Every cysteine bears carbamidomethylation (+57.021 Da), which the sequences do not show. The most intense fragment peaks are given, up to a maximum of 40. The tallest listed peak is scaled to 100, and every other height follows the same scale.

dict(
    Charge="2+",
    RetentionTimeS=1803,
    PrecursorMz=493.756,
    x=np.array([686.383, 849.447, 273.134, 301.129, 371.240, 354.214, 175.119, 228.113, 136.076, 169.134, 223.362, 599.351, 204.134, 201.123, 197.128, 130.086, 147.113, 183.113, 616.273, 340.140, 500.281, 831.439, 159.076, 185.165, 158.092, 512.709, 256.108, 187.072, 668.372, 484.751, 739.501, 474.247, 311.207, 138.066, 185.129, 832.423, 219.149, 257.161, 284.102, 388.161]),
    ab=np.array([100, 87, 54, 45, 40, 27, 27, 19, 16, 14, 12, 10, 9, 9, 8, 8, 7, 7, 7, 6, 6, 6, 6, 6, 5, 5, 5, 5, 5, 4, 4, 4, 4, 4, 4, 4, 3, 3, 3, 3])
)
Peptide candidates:
1. HYSVEPVR (confidence 99%)
Modifications: none
Molecular formula: C44H67N13O13
Calculated mass: 985.4981 Da
Matched intensity: 78%
Bonds covered: 6 of 7
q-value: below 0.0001
Protein match: E3 ubiquitin-protein ligase HERC4 (KK1_016403, A0A151T4C7)
Residues: 102-109
Taxon: Cajanus cajan
Precursor neutral mass: 985.497 Da
Fragment annotation: 136.076 = imm(Y) | 158.092 = y1-NH3 | 169.134 = internal PV-CO | 175.119 = y1 | 197.128 = internal PV | 257.161 = y2-NH3 | 273.134 = a2 | 301.129 = b2 | 354.214 = y3-NH3 | 371.240 = y3 | 388.161 = b3 | 484.751 = precursor-H2O^2 | 500.281 = y4 | 599.351 = y5 | 616.273 = b5 | 668.372 = y6-H2O | 686.383 = y6 | 831.439 = y7-H2O | 832.423 = y7-NH3 | 849.447 = y7

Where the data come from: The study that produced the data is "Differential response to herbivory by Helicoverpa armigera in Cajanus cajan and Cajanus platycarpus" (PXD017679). This one is from Cajanus cajan. Experimental condition: material: leaf. The peptides result from digestion with trypsin. The instrument in this experiment was Q Exactive HF.